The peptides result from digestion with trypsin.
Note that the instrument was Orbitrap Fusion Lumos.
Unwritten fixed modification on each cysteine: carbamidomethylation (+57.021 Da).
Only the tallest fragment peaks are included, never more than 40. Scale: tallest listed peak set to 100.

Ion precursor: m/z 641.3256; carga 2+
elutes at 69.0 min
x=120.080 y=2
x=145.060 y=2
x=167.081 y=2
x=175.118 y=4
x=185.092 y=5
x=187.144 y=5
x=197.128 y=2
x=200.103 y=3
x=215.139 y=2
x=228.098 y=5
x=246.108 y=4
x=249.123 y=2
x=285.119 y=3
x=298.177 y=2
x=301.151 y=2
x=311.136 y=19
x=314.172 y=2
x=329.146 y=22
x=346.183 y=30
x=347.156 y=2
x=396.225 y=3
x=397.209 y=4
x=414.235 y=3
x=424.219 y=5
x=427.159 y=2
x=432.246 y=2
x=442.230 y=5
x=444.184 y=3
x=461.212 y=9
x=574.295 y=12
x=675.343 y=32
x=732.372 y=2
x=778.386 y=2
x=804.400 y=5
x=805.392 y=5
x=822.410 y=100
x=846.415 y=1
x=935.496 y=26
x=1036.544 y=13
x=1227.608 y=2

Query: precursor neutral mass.
1280.637 Da [(m/z − 1.00728) × 2].

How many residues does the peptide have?
Length: 12 residues.

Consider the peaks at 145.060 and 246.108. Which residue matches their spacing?
For a gap of 101.048, the match is threonine (T), with residue mass 101.048.

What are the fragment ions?
| m/z | ion |
|---|---|
| 175.118 | y1 |
| 346.183 | y3 |
| 461.212 | y4 |
| 574.295 | y5 |
| 675.343 | y6 |
| 822.410 | y7 |
| 935.496 | y8 |
| 1036.544 | y9 |
| 145.060 | b2 |
| 246.108 | b3 |
| 347.156 | b4 |
| 444.184 | y4-NH3 |
| 804.400 | y7-H2O |
| 805.392 | y7-NH3 |
| 228.098 | b3-H2O |
| 329.146 | b4-H2O |
| 442.230 | b5-H2O |
| 187.144 | internal TI-CO |
| 197.128 | internal TI-H2O |
| 215.139 | internal TI |
| 249.123 | internal FT |
| 120.080 | F immonium |

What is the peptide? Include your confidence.
* SGTTIFTIDGNR	confident, 99%